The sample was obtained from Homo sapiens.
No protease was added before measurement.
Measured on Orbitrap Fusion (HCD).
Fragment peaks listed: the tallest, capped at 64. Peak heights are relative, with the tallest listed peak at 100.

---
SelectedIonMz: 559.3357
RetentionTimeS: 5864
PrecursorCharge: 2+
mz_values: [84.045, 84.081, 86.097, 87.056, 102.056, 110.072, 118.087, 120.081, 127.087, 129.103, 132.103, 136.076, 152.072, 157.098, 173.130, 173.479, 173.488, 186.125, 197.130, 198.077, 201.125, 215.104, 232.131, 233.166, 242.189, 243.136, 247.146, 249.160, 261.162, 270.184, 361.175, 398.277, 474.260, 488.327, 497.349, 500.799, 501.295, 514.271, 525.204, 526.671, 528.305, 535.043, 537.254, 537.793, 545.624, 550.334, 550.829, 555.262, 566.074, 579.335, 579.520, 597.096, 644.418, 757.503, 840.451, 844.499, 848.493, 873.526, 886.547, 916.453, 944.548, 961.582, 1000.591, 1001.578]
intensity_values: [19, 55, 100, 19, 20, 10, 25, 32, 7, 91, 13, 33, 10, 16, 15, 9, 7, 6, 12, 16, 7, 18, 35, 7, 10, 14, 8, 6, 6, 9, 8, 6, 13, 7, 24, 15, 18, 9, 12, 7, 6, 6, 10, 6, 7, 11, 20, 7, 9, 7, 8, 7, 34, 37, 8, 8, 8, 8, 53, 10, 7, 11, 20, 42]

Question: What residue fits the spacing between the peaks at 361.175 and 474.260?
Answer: The gap equals 113.085 and corresponds to leucine or isoleucine (L/I), which has a residue mass of 113.084.

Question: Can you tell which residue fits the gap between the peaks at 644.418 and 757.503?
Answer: They sit 113.085 apart, and that matches leucine or isoleucine (L/I) (residue mass 113.084).

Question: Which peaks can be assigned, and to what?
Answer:
  118.087 y1+
  232.131 y2+
  361.175 y3+
  474.260 y4+
  848.493 y7+
  961.582 y8+
  157.098 b2+
  270.184 b3+
  398.277 b4+
  497.349 b5+
  644.418 b6+
  757.503 b7+
  886.547 b8+
  1000.591 b9+
  500.799 b9++
  215.104 y2-NH3+
  944.548 y8-NH3+
  129.103 a2+
  242.189 a3+
  550.334 precursor-H2O++
  550.829 precursor-NH3++
  233.166 FL-CO internal
  243.136 LE internal
  247.146 VF internal
  261.162 FL internal
  488.327 LKVF internal
  84.045 immonium E-H2O
  84.081 immonium K-NH3
  86.097 immonium L/I
  87.056 immonium N
  102.056 immonium E
  120.081 immonium F

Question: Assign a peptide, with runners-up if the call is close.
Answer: GVLKVFLENV
Estimated confidence: 99%

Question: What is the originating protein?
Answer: Histone H4 (H4C1, P62805), residues 57 to 66.

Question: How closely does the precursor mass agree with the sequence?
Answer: Calculated m/z 559.3344 implies an error of +2.3 ppm.

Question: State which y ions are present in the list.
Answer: y1, y2, y3, y4, y7 and y8.

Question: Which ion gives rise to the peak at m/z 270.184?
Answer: m/z 270.184 is identified as b3+, representing the first 3 residues (GVL), charge 1+.